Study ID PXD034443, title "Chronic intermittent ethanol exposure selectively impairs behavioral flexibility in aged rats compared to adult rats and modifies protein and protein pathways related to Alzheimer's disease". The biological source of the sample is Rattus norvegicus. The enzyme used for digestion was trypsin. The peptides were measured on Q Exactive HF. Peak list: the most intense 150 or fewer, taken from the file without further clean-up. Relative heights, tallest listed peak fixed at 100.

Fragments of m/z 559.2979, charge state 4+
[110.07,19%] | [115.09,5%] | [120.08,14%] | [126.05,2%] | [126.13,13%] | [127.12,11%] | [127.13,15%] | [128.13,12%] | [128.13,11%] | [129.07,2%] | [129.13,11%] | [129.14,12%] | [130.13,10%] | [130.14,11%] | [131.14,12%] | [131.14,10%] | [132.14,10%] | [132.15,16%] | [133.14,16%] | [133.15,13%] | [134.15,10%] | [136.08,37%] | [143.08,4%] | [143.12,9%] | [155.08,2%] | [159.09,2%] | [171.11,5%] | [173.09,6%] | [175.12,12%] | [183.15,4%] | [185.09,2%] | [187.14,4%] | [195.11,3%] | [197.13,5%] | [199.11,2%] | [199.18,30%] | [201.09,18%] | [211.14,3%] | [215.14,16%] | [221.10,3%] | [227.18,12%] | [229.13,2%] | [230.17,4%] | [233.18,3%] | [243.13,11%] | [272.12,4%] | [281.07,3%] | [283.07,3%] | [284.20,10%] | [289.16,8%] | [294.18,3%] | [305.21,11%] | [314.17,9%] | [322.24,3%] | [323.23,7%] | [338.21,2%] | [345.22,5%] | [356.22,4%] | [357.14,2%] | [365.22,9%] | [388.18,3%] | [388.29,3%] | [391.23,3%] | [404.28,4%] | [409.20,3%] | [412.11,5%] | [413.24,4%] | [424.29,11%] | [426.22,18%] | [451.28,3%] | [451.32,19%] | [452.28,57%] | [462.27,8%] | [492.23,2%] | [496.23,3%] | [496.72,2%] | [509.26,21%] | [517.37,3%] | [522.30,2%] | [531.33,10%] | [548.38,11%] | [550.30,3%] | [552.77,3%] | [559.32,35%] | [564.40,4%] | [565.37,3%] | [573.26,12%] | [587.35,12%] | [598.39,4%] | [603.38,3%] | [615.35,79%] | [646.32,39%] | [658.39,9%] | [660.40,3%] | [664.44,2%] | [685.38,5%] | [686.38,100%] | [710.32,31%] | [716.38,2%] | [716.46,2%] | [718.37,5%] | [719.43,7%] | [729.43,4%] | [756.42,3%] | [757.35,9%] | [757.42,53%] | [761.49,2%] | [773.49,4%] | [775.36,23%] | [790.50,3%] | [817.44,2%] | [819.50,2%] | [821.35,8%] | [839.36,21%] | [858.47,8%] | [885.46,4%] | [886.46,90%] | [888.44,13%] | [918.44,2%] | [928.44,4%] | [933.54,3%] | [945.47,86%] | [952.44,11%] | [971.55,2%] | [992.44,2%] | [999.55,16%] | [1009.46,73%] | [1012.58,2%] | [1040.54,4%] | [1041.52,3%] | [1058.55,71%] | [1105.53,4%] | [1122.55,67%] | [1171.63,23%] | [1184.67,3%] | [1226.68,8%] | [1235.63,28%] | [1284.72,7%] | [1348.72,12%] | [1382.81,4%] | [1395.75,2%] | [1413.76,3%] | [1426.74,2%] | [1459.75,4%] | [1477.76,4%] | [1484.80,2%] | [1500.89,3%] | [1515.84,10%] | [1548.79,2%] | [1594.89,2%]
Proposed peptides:
1) [TMTpro]-FYAAEIILGLEHM[Oxidation]HNR (prob. 99%)
Mods: a TMTpro tag on the N-terminus and oxidation on M13; Molecular formula: C95[13C]7H157N25[15N]2O27S; Precursor mass error: -0.6 ppm; Cleavages seen: 15 of 15; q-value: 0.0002; Order taken from the database: none
Fragment matches: 110.07 = imm H | 115.09 = internal AA-CO | 120.08 = imm F | 126.13 = reporter | 127.12 = reporter | 127.13 = reporter | 128.13 = reporter | 128.13 = reporter | 129.13 = reporter | 129.14 = reporter | 130.13 = reporter | 130.14 = reporter | 131.14 = reporter | 131.14 = reporter | 132.14 = reporter | 132.15 = reporter | 133.14 = reporter | 133.15 = reporter | 134.15 = reporter | 136.08 = imm Y | 143.08 = internal AA | 143.12 = internal LG-CO | 171.11 = internal LG | 173.09 = internal AE-CO | 175.12 = y1 | 199.18 = internal II-CO | 201.09 = internal AE | 215.14 = internal EI-CO | 227.18 = internal II | 243.13 = internal EI | 272.12 = internal AAE | 284.20 = internal ILG | 289.16 = y2 | 305.21 = cleaved tag | 314.17 = internal AEI | 338.21 = internal EII-H2O | 356.22 = internal EII | 409.20 = y3-NH3 | 413.24 = internal LGLE | 424.29 = a1 | 426.22 = y3 | 452.28 = b1 | 496.23 = y8-H2O++ | 496.72 = y8-NH3++ | 509.26 = y4-CH4SO | 552.77 = y9-H2O++ | 573.26 = y4 | 587.35 = a2 | 615.35 = b2 | 646.32 = y5-CH4SO | 658.39 = a3 | 686.38 = b3 | 710.32 = y5 | 729.43 = a4 | 757.42 = b4 | 775.36 = y6-CH4SO | 821.35 = y6-H2O | 839.36 = y6 | 858.47 = a5 | 886.46 = b5 | 888.44 = y7-CH4SO | 945.47 = y8-CH4SO | 952.44 = y7 | 971.55 = a6 | 992.44 = y8-NH3 | 999.55 = b6 | 1009.46 = y8 | 1058.55 = y9-CH4SO | 1105.53 = y9-NH3 | 1122.55 = y9 | 1171.63 = y10-CH4SO | 1235.63 = y10 | 1284.72 = y11-CH4SO | 1348.72 = y11 | 1413.76 = y12-CH4SO | 1459.75 = y12-H2O | 1477.76 = y12 | 1484.80 = y13-CH4SO | 1548.79 = y13